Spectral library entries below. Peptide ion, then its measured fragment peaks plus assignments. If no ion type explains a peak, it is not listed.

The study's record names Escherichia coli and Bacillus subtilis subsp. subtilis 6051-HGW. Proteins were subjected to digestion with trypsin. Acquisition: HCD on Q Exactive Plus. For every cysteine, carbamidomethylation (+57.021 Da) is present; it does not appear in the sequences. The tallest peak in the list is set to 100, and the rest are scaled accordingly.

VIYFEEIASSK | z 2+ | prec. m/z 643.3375
120.0808 11 imm F
129.1031 9 y1-H2O
136.0757 46 imm Y
185.1651 100 a2
213.1599 32 b2
376.2215 7 b3
392.2187 9 y4
505.2952 9 y5
634.3379 8 y6
763.3814 31 y7
910.4472 42 y8
1073.5233 53 y9
Assignment confidence: 99%

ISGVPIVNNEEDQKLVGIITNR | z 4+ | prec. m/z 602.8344
173.1279 17 a2
183.1488 21 internal-PI-CO
201.1229 22 b2
211.1435 21 internal-PI
240.1342 45 b3-H2O
258.1437 17 b3
329.2176 51 a4
357.2141 19 b4
390.2093 55 y3
454.2655 14 b5
503.2947 77 y4
567.3524 20 b6
628.8597 12 y11^2
673.4026 100 y6
772.4669 25 y7
871.9572 18 y15^2
Assignment confidence: 99%

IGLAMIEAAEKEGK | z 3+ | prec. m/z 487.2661
102.0554 11 imm E
104.0531 24 imm M
129.1023 33 y1-H2O
130.0865 6 y1-NH3
143.1180 39 a2
147.1123 14 y1
157.1332 11 internal-LA-CO
171.1124 64 b2
175.0903 24 internal-AM-CO
185.1285 11 internal-LA
186.1244 4 y2-H2O
203.0846 17 internal-AM
204.1342 23 y2
215.1391 40 internal-IE-CO
217.1369 30 internal-MI-CO
225.1230 14 internal-IE-H2O
242.1495 70 internal-GLA
243.1329 16 internal-IE
245.1312 11 internal-MI
284.1966 6 b3
315.1657 6 y3-H2O
316.1682 11 internal-LAM
327.2403 4 a4
333.1763 11 y3
355.2320 4 b4
373.1911 27 internal-GLAM
374.1759 3 internal-MIE
401.1638 4 internal-EAAE
461.2703 24 y4
553.2795 29 y10^2
572.3074 4 y5-H2O
588.7995 42 y11^2
590.3183 19 y5
645.3443 5 y12^2
661.3503 26 y6
673.8509 36 y13^2
732.3883 60 y7
843.4126 15 y8-H2O
861.4275 100 y8
974.5136 51 y9
Assignment confidence: 99%